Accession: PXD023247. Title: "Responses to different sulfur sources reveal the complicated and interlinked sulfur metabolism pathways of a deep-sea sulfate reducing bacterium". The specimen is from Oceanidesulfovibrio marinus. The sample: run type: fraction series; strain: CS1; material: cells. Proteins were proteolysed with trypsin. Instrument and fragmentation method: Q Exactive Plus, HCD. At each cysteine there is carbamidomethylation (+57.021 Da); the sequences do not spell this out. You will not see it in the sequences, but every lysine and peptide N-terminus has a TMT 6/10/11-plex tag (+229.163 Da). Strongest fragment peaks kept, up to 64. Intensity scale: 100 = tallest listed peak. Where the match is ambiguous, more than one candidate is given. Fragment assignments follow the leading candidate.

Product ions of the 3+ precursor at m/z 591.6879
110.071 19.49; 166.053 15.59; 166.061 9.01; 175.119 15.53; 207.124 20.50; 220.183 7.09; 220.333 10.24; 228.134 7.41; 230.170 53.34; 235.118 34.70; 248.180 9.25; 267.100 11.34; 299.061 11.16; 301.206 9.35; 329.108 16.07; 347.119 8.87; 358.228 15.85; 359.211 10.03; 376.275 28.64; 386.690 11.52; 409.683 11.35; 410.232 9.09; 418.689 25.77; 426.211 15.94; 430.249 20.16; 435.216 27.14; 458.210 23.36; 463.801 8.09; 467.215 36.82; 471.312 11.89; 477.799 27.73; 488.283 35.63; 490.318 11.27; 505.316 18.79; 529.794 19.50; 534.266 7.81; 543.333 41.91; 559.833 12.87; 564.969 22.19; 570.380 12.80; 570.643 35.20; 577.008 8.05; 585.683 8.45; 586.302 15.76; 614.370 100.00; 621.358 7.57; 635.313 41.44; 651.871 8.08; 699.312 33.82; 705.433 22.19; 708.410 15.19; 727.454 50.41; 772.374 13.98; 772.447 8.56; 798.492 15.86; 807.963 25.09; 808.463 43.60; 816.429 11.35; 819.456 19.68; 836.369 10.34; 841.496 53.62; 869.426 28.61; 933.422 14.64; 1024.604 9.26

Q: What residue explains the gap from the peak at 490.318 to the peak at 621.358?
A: The spacing of 131.040 matches methionine (M), whose residue mass is 131.040.

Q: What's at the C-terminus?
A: K, that is, lysine.

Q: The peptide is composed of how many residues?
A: Length: 11 residues.

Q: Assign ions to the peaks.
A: 230.170 -> tag ion, 358.228 -> b1, 376.275 -> y1, 410.232 -> y5++, 471.312 -> b2, 477.799 -> b6++, 488.283 -> y6++, 490.318 -> y2, 570.380 -> b3, 585.683 -> prec-H2O+++, 621.358 -> y3, 651.871 -> y9++, 708.410 -> y10++, 798.492 -> b5, 819.456 -> y5

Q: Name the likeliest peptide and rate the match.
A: QIVLDRPTMNK
Confidence in the match: 0.99
Not ruled out: none in contention
Further peaks fit a co-eluting peptide: EAIALNPHTEM(ox)FR [z=3] - 175.119 -> y1, 430.249 -> b2, 543.333 -> b3, 614.370 -> b4, 699.312 -> y5, 727.454 -> b5, 836.369 -> y6, 841.496 -> b6, 933.422 -> y7